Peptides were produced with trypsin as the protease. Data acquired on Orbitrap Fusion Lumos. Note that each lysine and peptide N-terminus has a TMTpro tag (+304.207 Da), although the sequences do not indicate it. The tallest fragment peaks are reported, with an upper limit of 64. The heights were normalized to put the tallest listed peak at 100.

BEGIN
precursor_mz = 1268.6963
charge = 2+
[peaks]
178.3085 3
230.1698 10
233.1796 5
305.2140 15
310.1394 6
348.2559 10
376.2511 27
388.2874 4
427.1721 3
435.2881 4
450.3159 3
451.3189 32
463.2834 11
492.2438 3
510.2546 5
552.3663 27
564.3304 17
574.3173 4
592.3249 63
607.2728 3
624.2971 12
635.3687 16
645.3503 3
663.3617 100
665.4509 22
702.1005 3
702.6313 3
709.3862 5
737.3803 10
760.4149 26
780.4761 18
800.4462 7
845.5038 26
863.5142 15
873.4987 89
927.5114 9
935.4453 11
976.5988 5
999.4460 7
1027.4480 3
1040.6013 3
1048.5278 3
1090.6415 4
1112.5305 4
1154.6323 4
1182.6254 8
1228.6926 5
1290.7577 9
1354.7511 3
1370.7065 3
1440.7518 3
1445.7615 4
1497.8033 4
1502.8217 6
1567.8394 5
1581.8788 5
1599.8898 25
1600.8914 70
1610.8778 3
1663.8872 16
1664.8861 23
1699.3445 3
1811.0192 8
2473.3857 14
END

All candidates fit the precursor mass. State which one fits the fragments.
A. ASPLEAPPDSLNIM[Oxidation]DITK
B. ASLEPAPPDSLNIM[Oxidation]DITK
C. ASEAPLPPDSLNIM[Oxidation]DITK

Option C. The counts of b and y ions that match are 13 for A, 13 for B and 16 for C.

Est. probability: 0.99
Peak assignments: {"451.3189": "y1+", "552.3663": "y2+", "665.4509": "y3+", "780.4761": "y4+", "927.5114": "y5+", "1040.6013": "y6+", "1154.6323": "y7+", "1354.7511": "y9+", "1663.8872": "y12+", "376.2511": "b1+", "463.2834": "b2+", "592.3249": "b3+", "663.3617": "b4+", "760.4149": "b5+", "873.4987": "b6+", "1182.6254": "b9+", "863.5142": "y5-CH4SO+", "976.5988": "y6-CH4SO+", "1090.6415": "y7-CH4SO+", "1290.7577": "y9-CH4SO+", "1599.8898": "y12-CH4SO+", "574.3173": "b3-H2O+", "645.3503": "b4-H2O+", "348.2559": "a1+", "435.2881": "a2+", "564.3304": "a3+", "635.3687": "a4+", "845.5038": "a6+", "310.1394": "int PPD", "510.2546": "int PPDSL", "624.2971": "int PPDSLN", "305.2140": "tag ion", "1664.8861": "y12+ M+1"}